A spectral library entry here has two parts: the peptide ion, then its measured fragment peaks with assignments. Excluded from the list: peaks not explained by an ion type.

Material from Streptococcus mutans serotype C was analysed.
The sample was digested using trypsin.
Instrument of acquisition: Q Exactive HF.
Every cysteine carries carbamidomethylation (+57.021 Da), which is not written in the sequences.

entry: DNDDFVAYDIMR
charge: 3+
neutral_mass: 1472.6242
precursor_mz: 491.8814
mz_values: [120.081, 136.076, 158.093, 175.119, 201.124, 207.113, 229.118, 230.078, 235.107, 263.104, 289.134, 306.160, 328.079, 345.105, 419.243, 443.106, 460.130, 534.269, 697.332, 768.372]
intensity_values: [51, 100, 14, 42, 22, 12, 13, 15, 4, 4, 15, 17, 4, 12, 38, 7, 23, 64, 39, 44]
label: ["Imm-F", "Imm-Y", "y1-NH3", "y1", "int. DI-CO", "int. AY-CO", "int. DI", "b2", "int. AY", "int. DF", "y2-NH3", "y2", "b3-NH3", "b3", "y3", "b4-NH3", "b4", "y4", "y5", "y6"]
ID confidence: secure

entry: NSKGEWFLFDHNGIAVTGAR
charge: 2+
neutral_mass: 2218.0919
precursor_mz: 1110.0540
mz_values: [175.119, 303.177, 312.166, 313.152, 369.186, 387.198, 404.225, 499.218, 503.294, 516.241, 574.330, 702.318, 744.434, 849.397, 858.470, 945.453, 995.537, 1009.522, 1092.518, 1101.535, 1224.555, 1257.632, 1370.701, 1517.786, 1832.882, 1889.905]
intensity_values: [14, 6, 7, 5, 5, 6, 19, 6, 7, 22, 26, 8, 25, 5, 21, 6, 100, 6, 9, 26, 15, 64, 51, 48, 7, 22]
label: ["y1", "y3", "b3-H2O", "b3-NH3", "b4-H2O", "b4", "y4", "b5-NH3", "y5", "b5", "y6", "b6", "y8", "b7", "y9", "y17²⁺", "y10", "y18²⁺", "b9-NH3", "precursor-NH3²⁺", "b10", "y12", "y13", "y14", "y16", "y17"]
ID confidence: secure